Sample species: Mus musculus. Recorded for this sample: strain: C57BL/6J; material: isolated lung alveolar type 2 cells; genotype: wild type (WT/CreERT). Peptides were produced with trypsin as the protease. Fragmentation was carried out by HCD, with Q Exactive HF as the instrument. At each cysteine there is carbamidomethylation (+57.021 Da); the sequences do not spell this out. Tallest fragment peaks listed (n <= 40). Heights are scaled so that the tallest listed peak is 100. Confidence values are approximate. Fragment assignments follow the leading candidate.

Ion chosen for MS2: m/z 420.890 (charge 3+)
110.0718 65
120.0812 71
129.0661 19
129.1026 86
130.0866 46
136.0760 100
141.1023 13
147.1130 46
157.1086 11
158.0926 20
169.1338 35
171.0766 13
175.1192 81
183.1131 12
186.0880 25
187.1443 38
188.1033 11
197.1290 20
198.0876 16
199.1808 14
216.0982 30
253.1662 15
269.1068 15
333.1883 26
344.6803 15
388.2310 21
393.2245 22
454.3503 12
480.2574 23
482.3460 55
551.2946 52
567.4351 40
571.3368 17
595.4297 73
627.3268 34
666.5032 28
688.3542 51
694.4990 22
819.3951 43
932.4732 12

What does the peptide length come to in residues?
The peptide has 10 residues.

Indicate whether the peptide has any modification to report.
No.

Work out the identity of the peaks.
175.12 y1+ | 388.23 y3+ | 551.29 y4+ | 688.35 y5+ | 344.68 y5++ | 819.40 y6+ | 932.47 y7+ | 157.11 y1-H2O+ | 158.09 y1-NH3+ | 110.07 imm(H) | 136.08 imm(Y)

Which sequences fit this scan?
INTLMHYNVR (98%)

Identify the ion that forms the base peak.
That peak, m/z 136.0760, is imm(Y): the immonium ion of tyrosine.